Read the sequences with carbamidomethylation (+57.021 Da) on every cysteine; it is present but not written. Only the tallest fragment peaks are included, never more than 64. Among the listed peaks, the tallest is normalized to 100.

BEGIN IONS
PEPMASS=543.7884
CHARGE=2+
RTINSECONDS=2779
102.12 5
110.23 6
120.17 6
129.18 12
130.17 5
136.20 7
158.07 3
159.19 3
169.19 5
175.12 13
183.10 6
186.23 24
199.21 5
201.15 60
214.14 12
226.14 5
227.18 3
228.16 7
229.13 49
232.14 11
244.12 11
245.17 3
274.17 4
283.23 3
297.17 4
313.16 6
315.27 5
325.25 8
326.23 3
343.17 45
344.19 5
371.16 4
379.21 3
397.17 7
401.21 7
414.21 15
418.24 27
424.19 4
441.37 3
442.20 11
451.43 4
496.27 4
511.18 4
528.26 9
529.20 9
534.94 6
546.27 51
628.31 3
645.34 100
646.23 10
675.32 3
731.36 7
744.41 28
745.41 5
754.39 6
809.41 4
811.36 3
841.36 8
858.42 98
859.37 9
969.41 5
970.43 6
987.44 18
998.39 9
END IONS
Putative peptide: VENVVQWGR, 0.99
Mods: none
Monoisotopic mass: 1085.5618 Da
Intensity explained: 74%
Cleavages seen: 8 of 8
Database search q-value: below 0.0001
Protein match: Uncharacterized protein (SPN3US_0070, G5DEG3)
Position in protein: 169-177
Taxon: Salmonella phage
Precursor neutral mass: 1085.562 Da
Marked peaks: 175.12 -> y1 | 232.14 -> y2 | 418.24 -> y3 | 546.27 -> y4 | 645.34 -> y5 | 744.41 -> y6 | 858.42 -> y7 | 987.44 -> y8 | 229.13 -> b2 | 343.17 -> b3 | 442.20 -> b4 | 158.07 -> y1-NH3 | 214.14 -> y2-H2O | 401.21 -> y3-NH3 | 528.26 -> y4-H2O | 628.31 -> y5-NH3 | 841.36 -> y7-NH3 | 969.41 -> y8-H2O | 970.43 -> y8-NH3 | 325.25 -> b3-H2O | 424.19 -> b4-H2O | 201.15 -> a2 | 414.21 -> a4 | 646.23 -> y5 isotope | 745.41 -> y6 isotope | 859.37 -> y7 isotope

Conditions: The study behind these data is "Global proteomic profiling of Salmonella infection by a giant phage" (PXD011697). The sample was taken from Salmonella phage SPN3US. The sample: material: cells; medium: M9CA medium with glucose. The digesting enzyme was trypsin. Instrument of acquisition: Orbitrap Fusion Lumos. Expect fragment mass errors of up to 0.5 m/z.